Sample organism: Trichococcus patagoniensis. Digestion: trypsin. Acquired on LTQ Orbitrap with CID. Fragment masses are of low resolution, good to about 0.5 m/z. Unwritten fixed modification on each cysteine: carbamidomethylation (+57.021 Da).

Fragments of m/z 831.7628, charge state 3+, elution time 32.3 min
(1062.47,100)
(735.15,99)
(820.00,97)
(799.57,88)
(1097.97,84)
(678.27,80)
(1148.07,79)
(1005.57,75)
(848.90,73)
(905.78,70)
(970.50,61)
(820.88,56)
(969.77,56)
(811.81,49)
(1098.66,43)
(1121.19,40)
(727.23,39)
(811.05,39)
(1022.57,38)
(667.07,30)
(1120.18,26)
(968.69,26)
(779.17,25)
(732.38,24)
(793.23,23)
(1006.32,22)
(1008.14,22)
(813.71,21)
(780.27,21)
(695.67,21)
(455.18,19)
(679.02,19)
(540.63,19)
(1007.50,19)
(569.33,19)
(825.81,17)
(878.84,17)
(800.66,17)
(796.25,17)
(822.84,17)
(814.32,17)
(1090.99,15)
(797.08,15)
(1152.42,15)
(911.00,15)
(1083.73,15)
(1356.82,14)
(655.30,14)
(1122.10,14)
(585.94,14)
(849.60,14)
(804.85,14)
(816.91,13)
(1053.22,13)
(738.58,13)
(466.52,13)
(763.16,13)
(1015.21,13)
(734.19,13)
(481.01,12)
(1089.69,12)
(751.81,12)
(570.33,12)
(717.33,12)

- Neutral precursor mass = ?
  2492.267 Da, found by subtracting 1.00728 from the m/z and multiplying the difference by 3.

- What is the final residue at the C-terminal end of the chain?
  Arginine [R].

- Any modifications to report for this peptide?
  No.

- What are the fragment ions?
  655.30,y5
1022.57,y8 +MVH
678.27,y11^2 +PHV
735.15,y12^2 +L
799.57,y13^2 +E
848.90,y14^2 +V
905.78,y15^2 +I
969.77,y16^2 +E
1005.57,y17^2 +A
1062.47,y18^2 +N
1097.97,y19^2 +A
1148.07,y20^2 +V
911.00,b17-H2O^2
968.69,b18-H2O^2
825.81,parent-H2O^3

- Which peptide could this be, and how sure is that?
  QAVANAEIVELPHVMVHDEVHR, firm, 99%

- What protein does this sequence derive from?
  Trigger factor (tig, A0A2T5ILQ5), residues 294 to 315.

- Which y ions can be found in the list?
  y5, y8, y11, y12, y13, y14, y15, y16, y17, y18, y19 and y20.